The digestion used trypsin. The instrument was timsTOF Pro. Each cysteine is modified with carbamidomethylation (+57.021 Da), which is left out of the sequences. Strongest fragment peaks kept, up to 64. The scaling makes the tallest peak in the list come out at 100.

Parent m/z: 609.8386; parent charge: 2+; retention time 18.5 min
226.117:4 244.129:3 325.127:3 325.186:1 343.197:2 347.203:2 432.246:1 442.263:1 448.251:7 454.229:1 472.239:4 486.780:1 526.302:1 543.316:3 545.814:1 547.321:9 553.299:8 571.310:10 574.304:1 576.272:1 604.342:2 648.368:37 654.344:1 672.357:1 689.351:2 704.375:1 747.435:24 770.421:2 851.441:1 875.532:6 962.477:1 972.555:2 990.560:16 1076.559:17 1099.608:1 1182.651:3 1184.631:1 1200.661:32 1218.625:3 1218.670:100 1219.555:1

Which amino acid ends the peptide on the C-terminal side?
That is arginine (R).

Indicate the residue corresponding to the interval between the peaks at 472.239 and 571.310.
The match is valine (V): gap 99.071, residue mass 99.068.

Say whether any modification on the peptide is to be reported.
No modification to report.

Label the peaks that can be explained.
y3+ +ATR: 347.203
y4+ +T: 448.251
y5+ +V: 547.321
y6+ +T: 648.368
y7+ +V: 747.435
y8+ +K: 875.532
y9+ +D: 990.560
b4+: 472.239
b5+ +V: 571.310
b6+ +T: 672.357
y9-H2O+: 972.555
y9-H2O++: 486.780
b4-H2O+: 454.229
b5-H2O+: 553.299
b6-H2O+: 654.344
a5+: 543.316
precursor+: 1218.670
internal DK: 244.129
internal VDK: 343.197
internal VDKV: 442.263

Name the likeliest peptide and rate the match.
1. EVDKVTVTATR: very high

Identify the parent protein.
TonB-dependent outer membrane channel HutA (hutA, A0A0H3CA06), residues 35 to 45.

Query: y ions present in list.
y3, y4, y5, y6, y7, y8 and y9.

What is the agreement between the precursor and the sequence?
The mass error is +0.9 ppm, as the calculated m/z is 609.8381.